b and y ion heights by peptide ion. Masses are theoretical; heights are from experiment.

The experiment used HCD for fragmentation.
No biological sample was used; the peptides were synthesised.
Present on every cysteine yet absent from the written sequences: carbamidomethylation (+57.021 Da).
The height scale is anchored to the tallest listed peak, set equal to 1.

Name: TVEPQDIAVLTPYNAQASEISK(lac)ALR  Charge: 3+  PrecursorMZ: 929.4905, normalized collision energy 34
175.119; 0.995 [y1]
201.123; 0.216 [b2]
288.203; 0.457 [y2]
330.166; 0.157 [b3]
427.219; 0.447 [b4]
917.489; 1.000 [y16++]
1059.084; 0.401 [y19++]
1167.626; 0.094 [b11]
1245.680; 0.180 [y11]

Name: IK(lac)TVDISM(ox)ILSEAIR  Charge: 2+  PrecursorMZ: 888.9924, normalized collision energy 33
175.119; 0.357 [y1]
288.203; 0.062 [y2]
314.207; 1.000 [b2]
359.240; 0.193 [y3]
401.245; 0.131 [y7++]
415.255; 0.471 [b3]
488.283; 0.068 [y4]
514.324; 0.048 [b4]
575.315; 0.343 [y5]
629.350; 0.140 [b5]
688.399; 0.263 [y6]
742.435; 0.032 [b6]
801.483; 0.154 [y7]
948.518; 0.148 [y8]
976.502; 0.034 [b8]
1035.550; 0.670 [y9]
1148.634; 0.285 [y10]
1263.661; 0.570 [y11]
1362.730; 0.346 [y12]
1463.777; 0.818 [y13]

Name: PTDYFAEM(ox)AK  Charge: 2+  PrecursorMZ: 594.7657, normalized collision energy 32
147.113; 0.923 [y1]
199.108; 0.985 [b2]
218.150; 0.486 [y2]
314.135; 1.000 [b3]
365.185; 0.160 [y3]
477.198; 0.182 [b4]
494.228; 0.153 [y4]
565.265; 0.328 [y5]
624.266; 0.043 [b5]
695.304; 0.110 [b6]
712.333; 0.386 [y6]
824.346; 0.041 [b7]
971.382; 0.013 [b8]
990.424; 0.221 [y8]
1091.471; 0.449 [y9]

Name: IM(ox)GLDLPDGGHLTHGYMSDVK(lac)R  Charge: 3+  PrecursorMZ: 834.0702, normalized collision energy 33
175.119; 0.165 [y1]
261.127; 0.255 [b2]
318.148; 0.327 [b3]
375.235; 0.037 [y2]
431.232; 0.037 [b4]
474.303; 0.244 [y3]
546.259; 0.150 [b5]
582.777; 0.047 [y9++]
589.330; 0.024 [y4]
633.301; 0.021 [y10++]
659.343; 0.016 [b6]
676.362; 0.087 [y5]
689.843; 0.020 [y11++]
758.372; 0.072 [y12++]
786.883; 0.032 [y13++]
807.403; 0.124 [y6]
815.394; 0.434 [y14++]
871.423; 0.008 [b8]
872.907; 0.063 [y15++]
912.924; 0.123 [b17++]
921.434; 1.000 [y16++]
970.466; 0.084 [y7]
977.976; 0.270 [y17++]
1027.488; 0.411 [y8]
1035.489; 0.248 [y18++]
1092.031; 0.046 [y19++]
1120.542; 0.335 [y20++]
1163.546; 0.013 [b21++]
1164.547; 0.313 [y9]
1194.060; 0.025 [y21++]
1265.594; 0.337 [y10]
1378.678; 0.137 [y11]
1515.737; 0.024 [y12]
1572.759; 0.011 [y13]
1629.780; 0.028 [y14]
1744.807; 0.017 [y15]
1841.860; 0.054 [y16]

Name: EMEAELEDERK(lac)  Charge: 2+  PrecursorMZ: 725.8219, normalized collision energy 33
261.090; 0.532 [b2]
390.133; 0.234 [b3]
504.278; 0.262 [y3]
595.780; 0.310 [y9++]
619.305; 0.242 [y4]
661.301; 0.205 [y10++]
748.347; 0.699 [y5]
861.431; 1.000 [y6]
990.474; 0.800 [y7]
1061.511; 0.793 [y8]
1190.554; 0.796 [y9]